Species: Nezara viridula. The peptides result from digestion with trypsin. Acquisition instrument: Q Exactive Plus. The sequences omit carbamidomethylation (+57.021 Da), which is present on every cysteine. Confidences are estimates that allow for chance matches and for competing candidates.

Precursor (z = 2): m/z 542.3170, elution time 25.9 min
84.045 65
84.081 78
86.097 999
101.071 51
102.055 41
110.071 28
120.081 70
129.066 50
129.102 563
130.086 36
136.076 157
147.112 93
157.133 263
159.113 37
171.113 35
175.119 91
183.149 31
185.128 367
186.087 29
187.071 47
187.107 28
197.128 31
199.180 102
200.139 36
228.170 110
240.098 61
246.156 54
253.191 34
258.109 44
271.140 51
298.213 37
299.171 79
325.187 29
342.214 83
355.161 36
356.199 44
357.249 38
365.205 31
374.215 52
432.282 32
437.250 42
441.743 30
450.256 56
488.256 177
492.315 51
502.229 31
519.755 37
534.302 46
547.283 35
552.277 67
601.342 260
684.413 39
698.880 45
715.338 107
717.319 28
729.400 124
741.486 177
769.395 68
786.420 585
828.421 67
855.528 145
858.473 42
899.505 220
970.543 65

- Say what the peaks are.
  175.119	y1 +R
246.156	y2 +A
374.215	y3 +Q
488.256	y4 +N
601.342	y5 +L
729.400	y6 +Q
365.205	y6++
786.420	y7 +G
899.505	y8 +L
450.256	y8++
970.543	y9 +A
185.128	b2 +LA
298.213	b3 +L
769.395	y7-NH3
441.743	y8-NH3++
157.133	a2
171.113	LG internal
186.087	GQ internal
299.171	LGQ internal
84.045	imm. Q-NH3
86.097	imm. L/I
101.071	imm. Q

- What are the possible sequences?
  {"LALGQLNQAR": "99%"}
Likely also present: VKNPVLTALK (2+), giving y1 147.112, b2 228.170, b3 342.214, y4 432.282, y7 741.486, y8 855.528